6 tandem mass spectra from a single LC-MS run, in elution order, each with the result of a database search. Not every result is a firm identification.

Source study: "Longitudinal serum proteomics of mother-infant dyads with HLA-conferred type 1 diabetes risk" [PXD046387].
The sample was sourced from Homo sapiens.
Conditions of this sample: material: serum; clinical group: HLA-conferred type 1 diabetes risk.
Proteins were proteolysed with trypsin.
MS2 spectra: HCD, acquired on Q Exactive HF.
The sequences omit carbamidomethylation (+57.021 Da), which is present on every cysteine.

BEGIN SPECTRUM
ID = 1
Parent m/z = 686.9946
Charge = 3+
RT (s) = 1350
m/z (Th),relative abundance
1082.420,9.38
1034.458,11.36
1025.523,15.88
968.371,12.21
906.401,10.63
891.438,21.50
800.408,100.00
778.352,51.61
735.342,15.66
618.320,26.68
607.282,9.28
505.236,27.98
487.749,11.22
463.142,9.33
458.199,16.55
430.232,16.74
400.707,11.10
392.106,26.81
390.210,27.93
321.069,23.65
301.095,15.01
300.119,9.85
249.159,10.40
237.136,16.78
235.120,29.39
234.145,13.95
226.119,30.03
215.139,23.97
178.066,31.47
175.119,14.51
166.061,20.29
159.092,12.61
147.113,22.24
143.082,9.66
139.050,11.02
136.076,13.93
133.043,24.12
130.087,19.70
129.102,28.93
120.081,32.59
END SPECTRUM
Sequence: AGPP(+15.99)GPNGAP(+15.99)GEPQPCLTGPR
Estimated probability: 35%
Labelled peaks:
* 133.04 = immonium C(cam)
* 175.12 = y1
* 226.12 = b3
* 300.12 = int P(+15.99)GE
* 400.71 = y7++
* 607.28 = b7
* 735.34 = b9
* 800.41 = y7
* 1025.52 = y9
* 1034.46 = b12

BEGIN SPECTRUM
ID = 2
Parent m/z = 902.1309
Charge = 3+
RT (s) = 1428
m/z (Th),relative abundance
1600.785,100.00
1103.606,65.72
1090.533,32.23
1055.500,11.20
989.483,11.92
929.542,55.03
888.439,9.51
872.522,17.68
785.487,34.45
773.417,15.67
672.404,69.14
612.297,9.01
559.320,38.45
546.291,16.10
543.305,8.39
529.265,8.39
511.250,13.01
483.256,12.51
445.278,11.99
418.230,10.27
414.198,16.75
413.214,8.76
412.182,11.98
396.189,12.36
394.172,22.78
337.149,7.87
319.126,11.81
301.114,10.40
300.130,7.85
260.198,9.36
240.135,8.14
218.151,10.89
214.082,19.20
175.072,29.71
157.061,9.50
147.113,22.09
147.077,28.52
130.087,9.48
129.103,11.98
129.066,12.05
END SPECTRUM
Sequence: QVWSLREGKQ(+0.98)VGSGVTTDQVQAEAK picked at isotope +2
Estimated probability: 80%
Close rivals: Q(+0.98)VWSLREGKQVGSGVTTDQVQAEAK picked at isotope +2 (5%)
Labelled peaks, taking the likeliest candidate:
* 129.10 = y1-H2O
* 130.09 = y1-NH3
* 147.11 = y1
* 218.15 = y2
* 418.23 = y4
* 529.27 = y5-NH3
* 543.31 = int WSLR
* 546.29 = y5
* 773.42 = y7
* 888.44 = y8
* 989.48 = y9
* 1090.53 = y10
* 1600.79 = y16-H2O

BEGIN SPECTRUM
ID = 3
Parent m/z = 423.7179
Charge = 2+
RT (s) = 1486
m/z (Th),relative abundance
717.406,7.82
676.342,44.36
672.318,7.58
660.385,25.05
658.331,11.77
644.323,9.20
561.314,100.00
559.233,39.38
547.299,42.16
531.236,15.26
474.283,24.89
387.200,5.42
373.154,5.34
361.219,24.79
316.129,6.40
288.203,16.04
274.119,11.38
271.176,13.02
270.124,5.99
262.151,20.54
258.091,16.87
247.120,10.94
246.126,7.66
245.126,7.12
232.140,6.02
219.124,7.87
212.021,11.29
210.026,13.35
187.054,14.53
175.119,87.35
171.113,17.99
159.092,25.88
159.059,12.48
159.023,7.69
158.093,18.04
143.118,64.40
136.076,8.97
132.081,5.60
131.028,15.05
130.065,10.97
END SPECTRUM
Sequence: unknown

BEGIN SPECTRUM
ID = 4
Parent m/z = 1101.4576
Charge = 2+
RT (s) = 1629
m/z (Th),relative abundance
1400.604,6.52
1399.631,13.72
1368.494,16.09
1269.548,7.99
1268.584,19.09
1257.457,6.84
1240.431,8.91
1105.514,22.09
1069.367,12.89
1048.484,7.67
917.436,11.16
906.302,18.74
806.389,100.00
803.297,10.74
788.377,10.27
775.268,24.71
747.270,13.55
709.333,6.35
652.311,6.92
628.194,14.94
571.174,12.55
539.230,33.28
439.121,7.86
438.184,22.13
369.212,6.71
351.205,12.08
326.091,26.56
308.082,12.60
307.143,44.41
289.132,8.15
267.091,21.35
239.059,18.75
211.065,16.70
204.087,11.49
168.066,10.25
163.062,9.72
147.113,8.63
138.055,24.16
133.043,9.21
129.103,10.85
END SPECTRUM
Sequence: M(+15.99)HS(-18.01)MNGFMYGNQPGLTMCK
Estimated probability: 40%
Close rivals: MHS(-18.01)M(+15.99)NGFMYGNQPGLTMCK (15%)
Labelled peaks, taking the likeliest candidate:
* 129.10 = y1-H2O
* 133.04 = immonium C(cam)
* 147.11 = y1
* 267.09 = b2-H2O
* 289.13 = y2-H2O
* 307.14 = y2
* 369.21 = int PGLT
* 438.18 = y3
* 539.23 = y4
* 652.31 = y5
* 709.33 = y6
* 788.38 = y7-H2O
* 803.30 = b7
* 806.39 = y7
* 1048.48 = y9
* 1105.51 = y10
* 1268.58 = y11
* 1399.63 = y12

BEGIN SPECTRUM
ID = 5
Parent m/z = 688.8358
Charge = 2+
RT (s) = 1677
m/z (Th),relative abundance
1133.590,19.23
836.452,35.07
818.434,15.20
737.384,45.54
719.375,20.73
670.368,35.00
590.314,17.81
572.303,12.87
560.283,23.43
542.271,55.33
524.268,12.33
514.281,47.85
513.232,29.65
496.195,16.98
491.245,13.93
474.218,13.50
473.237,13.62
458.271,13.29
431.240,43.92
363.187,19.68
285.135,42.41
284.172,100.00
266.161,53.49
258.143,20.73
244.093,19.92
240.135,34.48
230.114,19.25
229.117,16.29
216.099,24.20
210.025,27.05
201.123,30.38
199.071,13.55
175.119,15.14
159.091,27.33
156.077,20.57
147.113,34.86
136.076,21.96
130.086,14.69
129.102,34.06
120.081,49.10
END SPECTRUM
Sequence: NED(-18.01)SLVFVQTDK
Estimated probability: 60%
Close rivals: NEDS(-18.01)LVFVQTDK (25%)
Labelled peaks, taking the likeliest candidate:
* 120.08 = immonium F
* 129.10 = y1-H2O
* 130.09 = y1-NH3
* 147.11 = y1
* 216.10 = a2
* 244.09 = b2
* 363.19 = y3
* 473.24 = y4-H2O
* 474.22 = y4-NH3
* 491.25 = y4
* 572.30 = y5-H2O
* 590.31 = y5
* 719.38 = y6-H2O
* 737.38 = y6
* 818.43 = y7-H2O
* 836.45 = y7
* 1133.59 = y10

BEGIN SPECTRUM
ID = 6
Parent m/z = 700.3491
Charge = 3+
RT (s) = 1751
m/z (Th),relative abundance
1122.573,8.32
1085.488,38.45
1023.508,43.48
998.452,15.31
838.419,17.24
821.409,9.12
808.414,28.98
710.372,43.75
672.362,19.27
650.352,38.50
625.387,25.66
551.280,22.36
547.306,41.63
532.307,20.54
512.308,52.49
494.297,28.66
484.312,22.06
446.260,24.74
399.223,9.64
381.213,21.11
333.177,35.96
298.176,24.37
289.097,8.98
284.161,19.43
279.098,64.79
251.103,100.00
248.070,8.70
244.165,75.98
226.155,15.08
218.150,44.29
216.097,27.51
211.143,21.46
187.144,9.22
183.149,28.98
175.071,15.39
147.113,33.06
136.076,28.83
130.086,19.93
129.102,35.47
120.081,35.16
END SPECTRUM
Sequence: PLSTLISSSQSCQYTLDAK
Estimated probability: 99%
Chemical formula: C89H147N23O33S
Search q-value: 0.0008
Order taken from the database: P1-L2, S7-Q10
Labelled peaks:
* 129.10 = y1-H2O
* 130.09 = y1-NH3
* 136.08 = immonium Y
* 147.11 = y1
* 175.07 = int SS
* 183.15 = a2
* 211.14 = b2
* 216.10 = int SQ
* 218.15 = y2
* 248.07 = int SC
* 289.10 = int CQ
* 298.18 = b3
* 333.18 = y3
* 381.21 = b4-H2O
* 399.22 = b4
* 446.26 = y4
* 484.31 = a5
* 494.30 = b5-H2O
* 512.31 = b5
* 547.31 = y5
* 625.39 = b6
* 710.37 = y6
* 821.41 = y7-NH3
* 838.42 = y7
* 998.45 = y8
* 1085.49 = y9